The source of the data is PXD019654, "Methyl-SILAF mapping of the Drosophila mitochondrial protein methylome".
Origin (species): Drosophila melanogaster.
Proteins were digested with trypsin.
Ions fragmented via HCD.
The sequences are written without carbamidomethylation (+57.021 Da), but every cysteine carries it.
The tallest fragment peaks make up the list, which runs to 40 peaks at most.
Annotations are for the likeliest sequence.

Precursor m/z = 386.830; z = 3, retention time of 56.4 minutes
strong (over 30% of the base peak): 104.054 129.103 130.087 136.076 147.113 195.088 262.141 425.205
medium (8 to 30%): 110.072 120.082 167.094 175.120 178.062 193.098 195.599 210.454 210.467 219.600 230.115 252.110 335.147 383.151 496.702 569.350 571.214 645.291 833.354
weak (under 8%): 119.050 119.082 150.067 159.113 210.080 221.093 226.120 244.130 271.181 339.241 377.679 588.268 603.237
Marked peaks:
147.113,y1 +K
262.141,y2 +D
425.205,y3 +Y
588.268,y4 +Y
645.291,y5 +G
833.354,y7 +GM
383.151,b4
571.214,b6 +MG
129.103,y1-H2O
130.087,y1-NH3
244.130,y2-H2O
167.094,int GH-CO
193.098,int GY-CO
195.088,int GH
221.093,int GY
252.110,int GHG
104.054,imm. M
110.072,imm. H
136.076,imm. Y
Likeliest peptide: MGHGMGYYDK
Conf.: very high
Competing matches: -
Modifications: none; Elemental formula: C50H71N13O15S2; Intensity explained: 72%; Measured neutral mass: 1157.468 Da